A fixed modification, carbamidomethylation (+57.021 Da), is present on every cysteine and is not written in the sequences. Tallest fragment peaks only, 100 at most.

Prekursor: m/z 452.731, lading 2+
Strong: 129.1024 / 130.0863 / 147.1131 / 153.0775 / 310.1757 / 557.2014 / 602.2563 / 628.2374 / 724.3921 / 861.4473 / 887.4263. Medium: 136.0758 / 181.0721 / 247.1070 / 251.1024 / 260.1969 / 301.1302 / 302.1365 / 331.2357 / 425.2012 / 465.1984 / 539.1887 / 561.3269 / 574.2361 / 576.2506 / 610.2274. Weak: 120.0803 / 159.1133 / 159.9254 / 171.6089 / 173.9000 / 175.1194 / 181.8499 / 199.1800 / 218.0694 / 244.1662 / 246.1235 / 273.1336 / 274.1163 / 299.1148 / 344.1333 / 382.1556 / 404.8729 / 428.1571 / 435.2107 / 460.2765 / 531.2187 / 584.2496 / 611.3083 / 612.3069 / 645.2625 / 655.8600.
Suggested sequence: [+43.0058]-HYTEAIK
Confidence in the match: high, 90%
Theoretical neutral mass: 903.4450 Da
Cleavages seen: 6 of 6
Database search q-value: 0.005
Stretches of unproven order: none
Peak identities:
| m/z | ion |
|---|---|
| 147.1131 | y1 |
| 260.1969 | y2 |
| 331.2357 | y3 |
| 460.2765 | y4 |
| 561.3269 | y5 |
| 724.3921 | y6 |
| 181.0721 | b1 |
| 344.1333 | b2 |
| 574.2361 | b4 |
| 645.2625 | b5 |
| 129.1024 | y1-H2O |
| 130.0863 | y1-NH3 |
| 153.0775 | a1 |
| 302.1365 | int TEA |
| 465.1984 | int YTEA |
| 136.0758 | imm Y |

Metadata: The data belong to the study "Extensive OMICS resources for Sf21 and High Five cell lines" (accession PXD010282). The study's record names Spodoptera frugiperda and Trichoplusia ni. Experimental condition: strain: High Five; material: cells; extract: tryptic peptides, high pH reversed-phase prefractionated; method: MaxQuant Andromeda peak list, HCD FTMS. The protease used was trypsin. The software merged each recognised isotope cluster into one peak at charge 1.